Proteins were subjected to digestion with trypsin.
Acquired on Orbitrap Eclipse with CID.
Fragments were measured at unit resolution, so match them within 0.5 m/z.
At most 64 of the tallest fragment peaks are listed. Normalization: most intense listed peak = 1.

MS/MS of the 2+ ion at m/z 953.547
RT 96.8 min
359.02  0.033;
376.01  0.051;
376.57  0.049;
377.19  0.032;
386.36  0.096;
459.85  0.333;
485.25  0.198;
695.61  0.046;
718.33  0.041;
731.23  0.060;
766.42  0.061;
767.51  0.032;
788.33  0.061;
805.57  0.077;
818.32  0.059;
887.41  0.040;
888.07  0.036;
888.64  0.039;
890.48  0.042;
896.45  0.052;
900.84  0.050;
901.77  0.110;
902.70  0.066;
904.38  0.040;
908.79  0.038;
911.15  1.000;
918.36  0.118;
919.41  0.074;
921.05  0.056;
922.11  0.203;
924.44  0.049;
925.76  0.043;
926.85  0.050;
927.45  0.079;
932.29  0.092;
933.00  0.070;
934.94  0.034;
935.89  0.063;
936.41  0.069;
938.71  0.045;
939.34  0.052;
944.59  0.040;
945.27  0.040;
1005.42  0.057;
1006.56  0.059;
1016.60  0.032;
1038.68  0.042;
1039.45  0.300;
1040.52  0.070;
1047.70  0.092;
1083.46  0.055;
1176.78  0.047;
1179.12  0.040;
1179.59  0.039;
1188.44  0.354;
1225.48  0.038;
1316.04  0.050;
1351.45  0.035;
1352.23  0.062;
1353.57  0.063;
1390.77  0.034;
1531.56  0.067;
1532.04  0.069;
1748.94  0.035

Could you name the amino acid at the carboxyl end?
K (lysine).

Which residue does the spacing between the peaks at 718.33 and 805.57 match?
The two peaks differ by 87.24; this matches serine (S), residue mass 87.03.

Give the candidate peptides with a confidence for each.
1. (tmt)-EGTTLGLTVSGGIDK(tmt) | 0.99

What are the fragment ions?
y5 718.33 | y6 805.57 | y12 2+ 695.61 | b5 731.23 | b7 901.77 | b10 1188.44 | y7-NH3 887.41 | precursor-H2O 2+ 944.59 | b7 isotope 902.70

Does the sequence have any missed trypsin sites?
None.

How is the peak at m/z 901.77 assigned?
The ion b7 accounts for m/z 901.77: the first 7 residues (EGTTLGL), charge 1+.

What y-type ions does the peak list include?
y5, y6 and y12.